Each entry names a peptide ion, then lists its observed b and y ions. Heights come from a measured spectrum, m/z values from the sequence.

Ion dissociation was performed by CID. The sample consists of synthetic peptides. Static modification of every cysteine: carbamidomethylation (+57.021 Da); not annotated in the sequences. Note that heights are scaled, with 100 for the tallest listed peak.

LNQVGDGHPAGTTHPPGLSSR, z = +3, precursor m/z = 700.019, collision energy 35
228.1343	3	b2
260.1479	1	y5++
262.1510	1	y2
308.6743	2	y6++
349.1830	1	y3
356.1928	11	b3
357.2007	11	y7++
411.1987	10	b8++
425.7301	1	y8++
455.2613	10	b4
462.2671	1	y4
476.2540	1	y9++
495.2436	1	b10++
512.2827	1	b5
519.2885	2	y5
526.7778	1	y10++
555.2885	3	y11++
574.2782	1	b12++
590.8071	5	y12++
616.3413	9	y6
624.8020	17	b13++
627.3097	3	b6
639.3335	33	y13++
684.3311	11	b7
693.3315	7	b14++
713.3940	27	y7
736.3737	28	y15++
741.8578	2	b15++
793.8871	6	y16++
821.3900	9	b8
822.3979	100	y17++
850.4530	3	y8
871.9321	46	y18++
918.4428	1	b9
918.9530	1	b19++
951.5007	1	y9
962.4690	1	b20++
989.4799	2	b10
1046.5013	1	b11
1052.5483	1	y10
1109.5698	1	y11
1180.6069	1	y12
1248.5967	1	b13
1277.6597	2	y13
1385.6556	3	b14
1471.7400	1	y15

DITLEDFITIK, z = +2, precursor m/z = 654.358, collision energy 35
229.1183	16	b2
260.1969	4	y2
330.1660	20	b3
361.2445	43	y3
368.7156	1	y6++
433.2369	1	y7++
443.2500	10	b4
474.3286	13	y4
489.7790	1	y8++
540.3028	54	y9++
572.2926	16	b5
596.8448	1	y10++
621.3970	10	y5
687.3196	5	b6
736.4240	38	y6
834.3880	12	b7
865.4666	94	y7
947.4720	39	b8
978.5506	44	y8
1048.5198	9	b9
1079.5983	100	y9
1161.6038	7	b10

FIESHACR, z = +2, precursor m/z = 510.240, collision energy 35
175.1190	4	y1
261.1598	22	b2
272.1265	5	y4++
315.6425	6	y5++
335.1496	10	y2
343.1689	1	b6++
380.1638	30	y6++
390.2024	8	b3
406.1867	23	y3
436.7058	22	y7++
477.2344	6	b4
543.2456	22	y4
614.2933	6	b5
630.2776	50	y5
685.3304	6	b6
759.3203	100	y6
845.3610	4	b7
872.4043	2	y7